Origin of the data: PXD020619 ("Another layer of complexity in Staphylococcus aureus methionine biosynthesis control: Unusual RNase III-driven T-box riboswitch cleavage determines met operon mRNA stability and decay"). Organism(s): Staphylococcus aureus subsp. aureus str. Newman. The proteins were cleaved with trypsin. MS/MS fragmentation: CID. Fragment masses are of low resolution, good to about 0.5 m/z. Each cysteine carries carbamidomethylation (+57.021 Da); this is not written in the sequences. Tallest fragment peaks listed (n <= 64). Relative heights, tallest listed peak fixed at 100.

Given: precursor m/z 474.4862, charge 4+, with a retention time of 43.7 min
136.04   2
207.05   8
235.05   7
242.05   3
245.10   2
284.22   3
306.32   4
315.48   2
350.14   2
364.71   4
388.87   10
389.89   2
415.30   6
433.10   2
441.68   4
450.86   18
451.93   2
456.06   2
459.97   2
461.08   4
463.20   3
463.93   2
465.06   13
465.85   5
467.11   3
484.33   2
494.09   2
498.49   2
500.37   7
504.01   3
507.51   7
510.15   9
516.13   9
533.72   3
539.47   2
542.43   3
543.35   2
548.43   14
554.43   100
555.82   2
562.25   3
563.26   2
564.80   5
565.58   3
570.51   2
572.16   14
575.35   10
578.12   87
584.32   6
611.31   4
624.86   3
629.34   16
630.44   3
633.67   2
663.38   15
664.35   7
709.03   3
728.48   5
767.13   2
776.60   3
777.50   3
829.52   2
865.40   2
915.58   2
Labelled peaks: {"y4": 500.37, "y5 +E": 629.34, "y6 +V": 728.48, "y7 +T": 829.52, "y8 2+ +A": 450.86, "y9 2+ +I": 507.51, "y10 2+ +D": 564.80, "y12 2+ +CK": 709.03, "y13 3+ +E": 516.13, "y14 3+ +D": 554.43, "y15 3+ +A": 578.12, "b2 +YA": 235.05, "b3 +D": 350.14, "b9 2+": 533.72, "b10 2+ +T": 584.32, "y13-H2O 3+": 510.15, "y14-H2O 3+": 548.43, "y15-H2O 3+": 572.16, "b10-H2O 2+": 575.35, "a2": 207.05, "y5 iso1": 630.44}
Peptide: YADECKDIATVEQKPK
Reliability: near certain
Elemental formula: C81H131N21O29S
Matched intensity: 69%
Backbone bonds with an ion: 11 of 15
Taxon: Staphylococcus aureus
Order not shown by the fragments: C5-K6, Q13-K16